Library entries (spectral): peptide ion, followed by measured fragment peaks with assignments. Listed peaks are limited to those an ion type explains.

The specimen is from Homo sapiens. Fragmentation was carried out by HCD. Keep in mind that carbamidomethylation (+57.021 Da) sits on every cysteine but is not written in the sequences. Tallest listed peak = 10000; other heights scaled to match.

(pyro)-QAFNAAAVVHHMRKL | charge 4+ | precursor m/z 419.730
110.073(966) "imm H"
115.089(429) "int. AA-CO"
120.082(10000) "imm F"
132.104(473) "y1"
143.083(438) "int. AA"
155.083(2224) "a2"
183.079(1292) "b2"
186.089(435) "int. NA"
237.138(432) "int. VH"
262.122(1696) "int. FN"
333.161(315) "int. AFN"
444.192(1102) "b4"
460.771(1954) "y7²⁺"
510.306(2969) "y8²⁺"
515.231(2324) "b5"
537.307(1262) "y9-NH3²⁺"
545.825(7402) "y9²⁺"
547.339(529) "y4"
581.347(2737) "y10²⁺"
616.864(951) "y11²⁺"
617.363(1333) "y11²⁺ M+1"
684.406(483) "y5"
How sure: confident